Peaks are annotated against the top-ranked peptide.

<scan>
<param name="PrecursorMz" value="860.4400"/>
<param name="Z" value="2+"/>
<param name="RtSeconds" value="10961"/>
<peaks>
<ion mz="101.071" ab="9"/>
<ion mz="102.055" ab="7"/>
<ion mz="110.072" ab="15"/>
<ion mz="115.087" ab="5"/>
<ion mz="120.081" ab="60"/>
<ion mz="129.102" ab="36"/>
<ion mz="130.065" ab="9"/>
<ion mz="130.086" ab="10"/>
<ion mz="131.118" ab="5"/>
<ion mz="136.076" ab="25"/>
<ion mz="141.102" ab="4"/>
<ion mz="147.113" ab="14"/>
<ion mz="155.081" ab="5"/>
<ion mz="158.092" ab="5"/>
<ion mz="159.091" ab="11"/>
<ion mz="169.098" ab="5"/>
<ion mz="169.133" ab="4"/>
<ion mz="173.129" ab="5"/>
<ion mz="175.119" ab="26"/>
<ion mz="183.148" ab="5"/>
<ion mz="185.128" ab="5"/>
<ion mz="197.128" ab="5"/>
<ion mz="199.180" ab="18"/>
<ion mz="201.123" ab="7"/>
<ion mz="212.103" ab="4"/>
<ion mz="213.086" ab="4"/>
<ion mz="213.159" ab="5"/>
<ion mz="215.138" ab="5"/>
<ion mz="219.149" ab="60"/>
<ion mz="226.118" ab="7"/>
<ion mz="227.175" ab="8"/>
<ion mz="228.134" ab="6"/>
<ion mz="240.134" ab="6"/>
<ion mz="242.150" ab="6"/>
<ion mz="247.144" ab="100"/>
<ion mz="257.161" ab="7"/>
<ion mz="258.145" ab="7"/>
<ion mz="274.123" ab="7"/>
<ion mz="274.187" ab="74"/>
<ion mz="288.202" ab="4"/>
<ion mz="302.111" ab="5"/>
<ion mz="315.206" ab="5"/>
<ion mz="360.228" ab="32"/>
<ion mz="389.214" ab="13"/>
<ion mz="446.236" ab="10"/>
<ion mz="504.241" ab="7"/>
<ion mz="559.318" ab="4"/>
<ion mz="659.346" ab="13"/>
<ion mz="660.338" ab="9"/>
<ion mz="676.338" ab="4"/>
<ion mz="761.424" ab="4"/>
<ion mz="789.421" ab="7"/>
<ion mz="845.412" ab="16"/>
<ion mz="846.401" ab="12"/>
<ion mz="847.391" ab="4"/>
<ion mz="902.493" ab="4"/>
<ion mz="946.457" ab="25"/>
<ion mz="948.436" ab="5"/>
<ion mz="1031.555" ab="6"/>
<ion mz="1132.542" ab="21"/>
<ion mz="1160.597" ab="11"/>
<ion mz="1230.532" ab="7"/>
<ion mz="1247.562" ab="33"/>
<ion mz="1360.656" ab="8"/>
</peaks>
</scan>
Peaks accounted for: y1 +R = 175.119 | y2 +V = 274.187 | y3 +D = 389.214 | y6 +GVN = 659.346 | y8 +GE = 845.412 | y9 +T = 946.457 | y10 +W = 1132.542 | y11 +N(deam) = 1247.562 | y12 +I = 1360.656 | b2 +FV = 247.144 | b3 +L = 360.228 | y1-NH3 = 158.092 | y2-NH3 = 257.161 | y11-NH3 = 1230.532 | a2 = 219.149 | internal LI-CO = 199.180 | internal VL = 213.159 | internal LI = 227.175 | internal N(deam)W = 302.111 | immonium E = 102.055 | immonium F = 120.081 | immonium W = 159.091
What it could be:
- FVLIN(deam)WTGEGVNDVR (near certain)
Chemical formula: C78H118N20O24
Precursor mass error: +1.5 ppm
Protein match: Drebrin-like protein (DBNL, Q9UJU6)
Protein positions: 79-93
Taxon: Homo sapiens

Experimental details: The sample was taken from Homo sapiens. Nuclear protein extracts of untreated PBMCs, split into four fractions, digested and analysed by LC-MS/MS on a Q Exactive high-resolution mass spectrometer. The sample: material: peripheral blood mononuclear cells; treatment: untreated control; extract: nuclear proteins; method: Q Exactive LC-MS/MS. Digest: trypsin. The data were collected using HCD fragmentation.